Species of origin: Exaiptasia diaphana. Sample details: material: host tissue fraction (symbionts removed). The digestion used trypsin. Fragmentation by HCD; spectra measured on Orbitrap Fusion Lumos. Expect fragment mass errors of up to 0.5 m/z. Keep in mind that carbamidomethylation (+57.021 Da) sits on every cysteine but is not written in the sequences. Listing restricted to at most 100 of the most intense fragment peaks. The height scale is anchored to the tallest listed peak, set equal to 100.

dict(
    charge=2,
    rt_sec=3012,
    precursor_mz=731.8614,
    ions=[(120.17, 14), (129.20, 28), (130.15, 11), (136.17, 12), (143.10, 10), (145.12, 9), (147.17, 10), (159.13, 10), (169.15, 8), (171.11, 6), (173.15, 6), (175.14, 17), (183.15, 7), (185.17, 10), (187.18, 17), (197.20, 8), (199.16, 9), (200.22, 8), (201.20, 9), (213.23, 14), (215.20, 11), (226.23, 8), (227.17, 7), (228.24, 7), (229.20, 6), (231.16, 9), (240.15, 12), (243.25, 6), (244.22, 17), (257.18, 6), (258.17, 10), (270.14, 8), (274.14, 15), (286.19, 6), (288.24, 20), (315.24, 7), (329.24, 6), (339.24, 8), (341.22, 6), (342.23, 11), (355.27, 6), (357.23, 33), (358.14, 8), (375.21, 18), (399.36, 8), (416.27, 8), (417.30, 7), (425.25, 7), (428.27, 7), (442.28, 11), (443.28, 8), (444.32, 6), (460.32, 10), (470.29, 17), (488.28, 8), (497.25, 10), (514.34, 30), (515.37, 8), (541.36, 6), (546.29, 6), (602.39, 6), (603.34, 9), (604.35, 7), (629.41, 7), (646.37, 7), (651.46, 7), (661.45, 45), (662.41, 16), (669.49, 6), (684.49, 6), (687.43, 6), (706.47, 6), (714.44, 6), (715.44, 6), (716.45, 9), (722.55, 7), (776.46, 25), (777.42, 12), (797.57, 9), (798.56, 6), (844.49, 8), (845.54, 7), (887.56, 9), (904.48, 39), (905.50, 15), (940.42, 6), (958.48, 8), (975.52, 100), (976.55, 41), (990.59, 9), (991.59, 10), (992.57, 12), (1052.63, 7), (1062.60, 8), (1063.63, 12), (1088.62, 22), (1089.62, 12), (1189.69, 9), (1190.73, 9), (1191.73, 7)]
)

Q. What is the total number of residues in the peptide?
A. The peptide has 13 residues.

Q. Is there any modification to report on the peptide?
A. No, nothing to report.

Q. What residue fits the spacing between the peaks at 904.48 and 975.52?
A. That is a gap of 71.04, so it matches alanine (A) (residue mass 71.04).

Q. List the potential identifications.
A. {"SGETIAQDFPEIR": "very strong, 99%"}

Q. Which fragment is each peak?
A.
immonium F: 120.17
b2: 145.12
y1: 175.14
y2-H2O: 270.14
b3: 274.14
y2: 288.24
b4-H2O: 357.23
b4: 375.21
y3-H2O: 399.36
y3: 417.30
a5: 460.32
b5-H2O: 470.29
b5: 488.28
y4: 514.34
y4 13C: 515.37
b6-H2O: 541.36
y5: 661.45
y5 13C: 662.41
b7-H2O: 669.49
b7: 687.43
y6: 776.46
y6 13C: 777.42
y7: 904.48
y7 13C: 905.50
y8-NH3: 958.48
y8: 975.52
y8 13C: 976.55
y9: 1088.62
y9 13C: 1089.62
y10: 1189.69

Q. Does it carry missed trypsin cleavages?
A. It has none.

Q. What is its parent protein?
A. ILEI/PANDER domain-containing protein (A0A913XWV2), residues 81 to 93.